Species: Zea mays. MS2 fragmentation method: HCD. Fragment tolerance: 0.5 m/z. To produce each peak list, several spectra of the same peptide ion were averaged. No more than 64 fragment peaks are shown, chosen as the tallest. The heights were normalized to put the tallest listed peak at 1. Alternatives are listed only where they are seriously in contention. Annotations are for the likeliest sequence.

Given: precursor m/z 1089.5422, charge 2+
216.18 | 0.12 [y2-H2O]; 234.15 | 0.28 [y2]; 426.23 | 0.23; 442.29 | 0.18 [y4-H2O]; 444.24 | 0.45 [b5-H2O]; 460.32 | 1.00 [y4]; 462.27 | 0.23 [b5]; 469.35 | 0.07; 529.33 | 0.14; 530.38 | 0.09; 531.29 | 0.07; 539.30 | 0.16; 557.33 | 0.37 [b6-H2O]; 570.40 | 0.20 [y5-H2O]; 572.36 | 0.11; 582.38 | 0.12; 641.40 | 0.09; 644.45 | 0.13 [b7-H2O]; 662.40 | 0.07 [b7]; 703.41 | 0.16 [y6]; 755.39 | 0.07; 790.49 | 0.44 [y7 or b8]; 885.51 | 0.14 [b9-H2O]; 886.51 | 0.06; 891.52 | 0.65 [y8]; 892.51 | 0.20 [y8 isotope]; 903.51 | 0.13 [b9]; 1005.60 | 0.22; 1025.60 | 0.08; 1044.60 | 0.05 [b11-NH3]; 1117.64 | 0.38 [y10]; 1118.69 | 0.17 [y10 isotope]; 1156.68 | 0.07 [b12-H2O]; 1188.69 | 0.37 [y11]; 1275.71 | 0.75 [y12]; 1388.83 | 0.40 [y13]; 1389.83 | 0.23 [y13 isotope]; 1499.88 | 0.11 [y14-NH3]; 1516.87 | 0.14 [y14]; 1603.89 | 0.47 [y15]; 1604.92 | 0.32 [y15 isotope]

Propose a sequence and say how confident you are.
SDTGTISQLSALLTSDQPESK
Confidence: 0.99
Runners-up: none found